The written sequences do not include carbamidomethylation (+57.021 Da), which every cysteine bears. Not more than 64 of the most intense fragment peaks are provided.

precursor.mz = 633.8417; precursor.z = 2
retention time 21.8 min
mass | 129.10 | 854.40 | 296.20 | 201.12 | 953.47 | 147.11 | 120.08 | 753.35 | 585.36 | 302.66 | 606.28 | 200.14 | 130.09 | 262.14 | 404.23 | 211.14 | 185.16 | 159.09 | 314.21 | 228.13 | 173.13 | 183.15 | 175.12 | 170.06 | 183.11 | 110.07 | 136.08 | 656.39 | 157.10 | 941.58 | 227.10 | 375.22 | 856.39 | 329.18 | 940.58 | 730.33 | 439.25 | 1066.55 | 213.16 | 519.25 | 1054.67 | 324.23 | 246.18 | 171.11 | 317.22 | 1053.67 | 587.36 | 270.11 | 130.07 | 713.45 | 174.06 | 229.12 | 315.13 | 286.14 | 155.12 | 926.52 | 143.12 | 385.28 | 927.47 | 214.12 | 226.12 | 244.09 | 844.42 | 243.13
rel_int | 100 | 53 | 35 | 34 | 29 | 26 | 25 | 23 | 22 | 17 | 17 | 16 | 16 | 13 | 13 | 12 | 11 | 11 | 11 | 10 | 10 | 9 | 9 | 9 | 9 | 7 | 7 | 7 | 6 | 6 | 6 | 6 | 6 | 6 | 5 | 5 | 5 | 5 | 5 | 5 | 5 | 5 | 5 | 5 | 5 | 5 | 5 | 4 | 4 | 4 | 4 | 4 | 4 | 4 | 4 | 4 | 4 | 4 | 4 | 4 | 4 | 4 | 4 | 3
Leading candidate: LSIVTFSDAASR
Certainty: 99%
Modified residues: none; Mass error: +5.7 ppm; Bonds covered: 8 of 11; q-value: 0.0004; Stretches of unproven order: L1-S2, A9-S11
Assigned peaks: y1 +R (175.12); y4 +AAS (404.23); y5 +D (519.25); y6 +S (606.28); y7 +F (753.35); y8 +T (854.40); y9 +V (953.47); y10 +I (1066.55); b2 +LS (201.12); b3 +I (314.21); b2-H2O (183.11); b3-H2O (296.20); a2 (173.13); Imm-F (120.08)
Probable second peptide in the scan: AKESAQDILNLKPLIDK (3+), giving y1 (147.11); b2 (200.14); y2 (262.14); b3 (329.18); y3 (375.22); y5 (585.36); y6 (713.45); b7 (730.33); y8 (940.58); y9 (1053.67)

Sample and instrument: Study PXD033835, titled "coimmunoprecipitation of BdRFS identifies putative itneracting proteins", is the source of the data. Sample from Brachypodium distachyon. The study looks for proteins that interact with the Brachypodium distachyon Regulator of Stress and Flowering protein (BdRFS) in healthy leaf tissue. An N-terminally His-SUMO-tagged BdRFS, truncated by its first 45 residues to make it soluble, was used as bait for co-immunoprecipitation, and the eluted proteins were identified by LC-MS/MS. Sample conditions: material: leaf; health: healthy; extract: co-immunoprecipitation eluate, in-gel trypsin digest. The sample was digested using trypsin. For these measurements the instrument was Q Exactive HF and fragmentation was done by HCD.